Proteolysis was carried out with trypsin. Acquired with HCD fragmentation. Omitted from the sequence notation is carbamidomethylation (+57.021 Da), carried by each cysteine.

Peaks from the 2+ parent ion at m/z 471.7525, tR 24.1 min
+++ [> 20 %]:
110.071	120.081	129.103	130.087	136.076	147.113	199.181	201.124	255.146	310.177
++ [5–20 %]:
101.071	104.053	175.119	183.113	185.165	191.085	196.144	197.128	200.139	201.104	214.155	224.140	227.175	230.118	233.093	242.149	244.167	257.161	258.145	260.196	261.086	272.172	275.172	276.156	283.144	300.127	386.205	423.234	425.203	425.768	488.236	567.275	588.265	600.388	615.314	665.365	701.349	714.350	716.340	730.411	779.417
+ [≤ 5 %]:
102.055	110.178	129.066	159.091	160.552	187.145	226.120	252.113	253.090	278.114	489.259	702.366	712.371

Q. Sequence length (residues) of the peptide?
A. A total of 7 residues.

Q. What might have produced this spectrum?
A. {"QLLYDYK": "confident, 99%"}

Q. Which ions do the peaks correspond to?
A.
* 147.113 = y_1
* 310.177 = y_2
* 425.203 = y_3
* 588.265 = y_4
* 701.349 = y_5
* 242.149 = b_2
* 129.103 = y_1-H2O
* 130.087 = y_1-NH3
* 224.140 = b_2-H2O
* 615.314 = b_5-H2O
* 101.071 = a_1
* 214.155 = a_2
* 136.076 = immonium Y

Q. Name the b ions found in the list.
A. b2.

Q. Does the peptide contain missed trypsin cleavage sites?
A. No, none.